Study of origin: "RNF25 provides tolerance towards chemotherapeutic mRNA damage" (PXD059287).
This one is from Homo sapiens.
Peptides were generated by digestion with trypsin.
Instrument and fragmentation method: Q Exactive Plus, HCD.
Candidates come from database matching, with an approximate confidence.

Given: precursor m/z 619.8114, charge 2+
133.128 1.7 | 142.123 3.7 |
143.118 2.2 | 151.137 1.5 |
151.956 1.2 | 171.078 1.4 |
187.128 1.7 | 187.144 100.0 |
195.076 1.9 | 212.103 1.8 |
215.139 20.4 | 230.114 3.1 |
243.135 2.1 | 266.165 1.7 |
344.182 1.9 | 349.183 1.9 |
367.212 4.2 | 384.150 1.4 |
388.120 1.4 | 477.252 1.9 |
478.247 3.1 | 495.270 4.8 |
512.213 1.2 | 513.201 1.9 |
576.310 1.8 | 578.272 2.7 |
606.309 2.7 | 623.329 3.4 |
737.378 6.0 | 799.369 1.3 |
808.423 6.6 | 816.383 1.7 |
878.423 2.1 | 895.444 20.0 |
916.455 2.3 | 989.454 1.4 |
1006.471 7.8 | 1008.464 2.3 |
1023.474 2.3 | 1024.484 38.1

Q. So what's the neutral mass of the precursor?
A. 1237.608 Da, where the mass equals 2 times (m/z − 1.00728).

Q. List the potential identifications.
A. TIESANQQTDK(+4.03), confident

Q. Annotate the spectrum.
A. 151.14 (y1) | 266.17 (y2) | 367.21 (y3) | 495.27 (y4) | 623.33 (y5) | 737.38 (y6) | 895.44 (y8) | 1024.48 (y9) | 215.14 (b2) | 344.18 (b3) | 133.13 (y1-H2O) | 478.25 (y4-NH3) | 606.31 (y5-NH3) | 878.42 (y8-NH3) | 1006.47 (y9-H2O) | 187.14 (a2) | 212.10 (int. QT-H2O) | 230.11 (int. QT) | 243.14 (int. IE)

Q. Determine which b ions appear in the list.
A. b2 and b3.

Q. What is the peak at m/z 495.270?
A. The signal at m/z 495.270 is annotated y4: the last 4 residues (QTDK), charge 1+.